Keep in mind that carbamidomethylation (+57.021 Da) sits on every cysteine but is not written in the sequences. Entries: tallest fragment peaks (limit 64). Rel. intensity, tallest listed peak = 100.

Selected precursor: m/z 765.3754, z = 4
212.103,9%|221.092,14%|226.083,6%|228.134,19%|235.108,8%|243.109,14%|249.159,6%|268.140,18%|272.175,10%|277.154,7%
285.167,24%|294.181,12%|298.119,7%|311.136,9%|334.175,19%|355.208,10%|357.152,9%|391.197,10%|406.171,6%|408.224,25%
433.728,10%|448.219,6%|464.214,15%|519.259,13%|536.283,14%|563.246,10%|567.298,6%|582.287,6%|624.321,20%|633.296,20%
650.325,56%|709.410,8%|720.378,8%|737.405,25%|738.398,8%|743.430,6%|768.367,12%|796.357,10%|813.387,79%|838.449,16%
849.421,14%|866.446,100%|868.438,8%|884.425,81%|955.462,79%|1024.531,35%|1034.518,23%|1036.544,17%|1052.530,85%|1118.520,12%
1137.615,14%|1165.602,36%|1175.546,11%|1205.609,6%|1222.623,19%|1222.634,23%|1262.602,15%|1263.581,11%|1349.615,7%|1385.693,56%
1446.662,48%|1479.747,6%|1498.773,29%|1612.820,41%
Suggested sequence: QRPGQGLEWIGRIAPGSGSTYYNEM[Oxidation]FK
Estimated confidence: 75%
Competing matches: QRPGQGLEWIGRIAP[Oxidation]GSGSTYYNEMFK, probability 15%
Protein's organism: Mus musculus; Precursor neutral mass: 3057.472 Da
Ions assigned under the best match:
- 243.109: internal GQG
- 268.140: b2-NH3
- 277.154: y2-NH3
- 285.167: b2
- 294.181: y2
- 433.728: b8++
- 567.298: b5
- 582.287: internal PGQGLE
- 624.321: b6
- 709.410: a7
- 720.378: b7-NH3
- 737.405: b7
- 838.449: a8
- 849.421: b8-NH3
- 866.446: b8
- 1024.531: a9
- 1034.518: b9-H2O
- 1052.530: b9
- 1137.615: a10
- 1165.602: b10
- 1205.609: b11-NH3
- 1222.634: b11

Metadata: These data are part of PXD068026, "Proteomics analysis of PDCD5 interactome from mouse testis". The sample was prepared from Mus musculus. Conditions of this sample: material: testis; genotype: wild type; extract: PDCD5 immunoprecipitate. The protein sample was treated with trypsin for digestion. The peptides were measured on Q Exactive Plus. Peaks come from MaxQuant's processed lists, in which most multiply charged fragments are given as 1+.